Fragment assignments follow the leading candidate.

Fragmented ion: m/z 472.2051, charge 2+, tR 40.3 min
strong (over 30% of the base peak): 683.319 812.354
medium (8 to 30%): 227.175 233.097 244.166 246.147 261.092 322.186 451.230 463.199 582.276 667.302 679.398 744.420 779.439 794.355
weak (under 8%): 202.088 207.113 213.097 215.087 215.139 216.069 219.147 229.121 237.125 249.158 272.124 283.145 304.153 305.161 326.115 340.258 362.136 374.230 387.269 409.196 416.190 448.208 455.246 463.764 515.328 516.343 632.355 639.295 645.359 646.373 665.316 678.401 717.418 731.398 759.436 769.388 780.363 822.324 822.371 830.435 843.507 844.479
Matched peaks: 322.186 = y2 +FR; 451.230 = y3 +E; 582.276 = y4 +M; 683.319 = y5 +T; 812.354 = y6 +E; 261.092 = b2 +ME; 362.136 = b3 +T; 305.161 = y2-17; 665.316 = y5-18; 794.355 = y6-18; 233.097 = a2; 463.199 = parent-18(2+)
Potential peptides:
  METMEFR | very high
Calculated monoisotopic mass: 942.3939 Da
Bonds covered: 5 of 6
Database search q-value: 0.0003

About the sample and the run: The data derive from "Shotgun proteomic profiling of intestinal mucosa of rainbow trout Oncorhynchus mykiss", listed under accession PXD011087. Origin (species): Oncorhynchus mykiss. The sample: material: posterior intestinal mucosa; treatment: Yersinia ruckeri biotype 2 (A7959-11) bath exposure; time: 3 days post exposure; extract: FASP tryptic digest. Proteolysis: trypsin. The experiment used TripleTOF 5600 as its mass spectrometer.